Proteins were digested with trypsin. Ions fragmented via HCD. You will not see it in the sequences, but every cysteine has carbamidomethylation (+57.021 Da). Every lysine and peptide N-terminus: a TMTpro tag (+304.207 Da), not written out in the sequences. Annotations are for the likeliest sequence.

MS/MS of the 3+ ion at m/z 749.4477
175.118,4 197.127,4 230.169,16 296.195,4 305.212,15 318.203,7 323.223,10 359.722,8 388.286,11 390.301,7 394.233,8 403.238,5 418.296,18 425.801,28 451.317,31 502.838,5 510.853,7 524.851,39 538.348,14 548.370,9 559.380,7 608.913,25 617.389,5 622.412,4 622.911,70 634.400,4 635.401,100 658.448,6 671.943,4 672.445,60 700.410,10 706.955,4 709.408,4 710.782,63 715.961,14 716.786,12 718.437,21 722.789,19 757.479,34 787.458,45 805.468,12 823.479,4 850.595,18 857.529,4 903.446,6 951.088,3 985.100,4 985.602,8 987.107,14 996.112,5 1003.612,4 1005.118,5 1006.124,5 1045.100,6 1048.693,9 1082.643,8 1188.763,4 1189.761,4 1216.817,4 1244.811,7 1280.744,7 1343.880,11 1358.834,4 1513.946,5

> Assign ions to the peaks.
451.32 (y1 +K), 538.35 (y2 +S), 635.40 (y3 +P), 318.20 (y3(2+)), 903.45 (y5 +ST[Phospho]), 418.30 (b1 +I), 850.60 (b2 +K), 425.80 (b2(2+)), 1048.69 (b4 +PT), 524.85 (b4(2+)), 1244.81 (b6 +PV), 622.91 (b6(2+)), 1343.88 (b7 +V), 672.45 (b7(2+)), 715.96 (b8(2+) +S), 617.39 (y3-H2O), 718.44 (y4-H3PO4), 359.72 (y4-H3PO4(2+)), 805.47 (y5-H3PO4), 403.24 (y5-H3PO4(2+)), 1003.61 (y7-H3PO4), 706.96 (b8-H2O(2+)), 1513.95 (b9-H3PO4), 757.48 (b9-H3PO4(2+)), 390.30 (a1), 1216.82 (a6), 716.79 (precursor-H3PO4(3+)), 197.13 (int PV), 296.20 (int PVV), 305.21 (tag ion)

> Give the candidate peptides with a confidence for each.
IKPTPVVST[Phospho]PSK - firm, 99%

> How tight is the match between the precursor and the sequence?
theoretical_mz=749.4496; error=-2.5 ppm.